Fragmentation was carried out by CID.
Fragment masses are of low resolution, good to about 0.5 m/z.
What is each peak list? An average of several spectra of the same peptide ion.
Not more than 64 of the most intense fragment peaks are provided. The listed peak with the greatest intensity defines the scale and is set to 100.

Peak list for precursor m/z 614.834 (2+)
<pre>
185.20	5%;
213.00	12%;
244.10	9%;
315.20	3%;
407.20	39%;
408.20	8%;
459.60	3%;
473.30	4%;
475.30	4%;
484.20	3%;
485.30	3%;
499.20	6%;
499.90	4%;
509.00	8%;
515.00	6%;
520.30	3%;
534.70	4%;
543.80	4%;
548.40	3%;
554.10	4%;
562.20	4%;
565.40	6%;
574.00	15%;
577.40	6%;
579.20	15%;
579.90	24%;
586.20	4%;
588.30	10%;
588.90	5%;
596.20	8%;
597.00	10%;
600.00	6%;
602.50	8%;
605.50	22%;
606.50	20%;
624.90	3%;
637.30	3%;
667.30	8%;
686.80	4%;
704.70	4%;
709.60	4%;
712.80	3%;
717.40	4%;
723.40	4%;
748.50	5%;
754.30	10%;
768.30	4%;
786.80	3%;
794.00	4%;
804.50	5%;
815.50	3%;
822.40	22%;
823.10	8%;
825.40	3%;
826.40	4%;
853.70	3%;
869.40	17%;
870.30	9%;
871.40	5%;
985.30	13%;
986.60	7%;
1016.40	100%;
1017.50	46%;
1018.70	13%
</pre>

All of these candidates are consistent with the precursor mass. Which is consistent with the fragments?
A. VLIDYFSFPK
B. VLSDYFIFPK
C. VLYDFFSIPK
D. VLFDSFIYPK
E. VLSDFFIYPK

Option D: VLFDSFIYPK. Matching the b and y ions to the spectrum gives 7 for A, 7 for B, 7 for C, 15 for D and 13 for E.

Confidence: 99%
Peak labels: b2 (213.00); y2 (244.10); y3 (407.20); y3 M+1 (408.20); b4 (475.30); y8^2 (509.00); y4 (520.30); b5 (562.20); y5 (667.30); y6 (754.30); b7 (822.40); y7 (869.40); y7 M+1 (870.30); b8 (985.30); y8 (1016.40); y8 M+1 (1017.50)